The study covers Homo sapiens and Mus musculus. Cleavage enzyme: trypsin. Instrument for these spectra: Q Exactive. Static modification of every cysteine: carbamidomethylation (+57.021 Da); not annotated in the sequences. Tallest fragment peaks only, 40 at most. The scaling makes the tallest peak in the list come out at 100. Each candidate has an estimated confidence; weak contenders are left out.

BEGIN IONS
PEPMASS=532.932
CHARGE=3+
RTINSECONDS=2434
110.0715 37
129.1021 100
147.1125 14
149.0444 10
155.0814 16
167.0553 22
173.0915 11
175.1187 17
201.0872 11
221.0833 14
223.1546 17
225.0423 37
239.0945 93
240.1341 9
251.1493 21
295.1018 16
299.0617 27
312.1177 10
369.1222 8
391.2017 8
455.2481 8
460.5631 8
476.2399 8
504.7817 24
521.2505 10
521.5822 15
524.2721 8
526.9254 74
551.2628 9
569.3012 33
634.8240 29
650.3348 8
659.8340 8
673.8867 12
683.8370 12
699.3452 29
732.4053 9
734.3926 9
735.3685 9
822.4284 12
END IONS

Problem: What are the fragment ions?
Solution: 175.1187 y1, 391.2017 y6²⁺, 455.2481 y7²⁺, 504.7817 y8²⁺, 569.3012 y9²⁺, 634.8240 y10²⁺, 699.3452 y11²⁺, 312.1177 b3-NH3, 526.9254 p-H2O³⁺

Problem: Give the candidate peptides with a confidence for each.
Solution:
  QAEMEVKRESYAR, near certain

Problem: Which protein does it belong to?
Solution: UBX domain-containing protein 4 (UBXN4, Q92575, Homo sapiens), residues 302 to 314.

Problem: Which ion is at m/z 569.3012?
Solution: Identity of m/z 569.3012: y9²⁺ - the last 9 residues (EVKRESYAR), charge 2+.

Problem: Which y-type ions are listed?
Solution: y1, y6, y7, y8, y9, y10 and y11.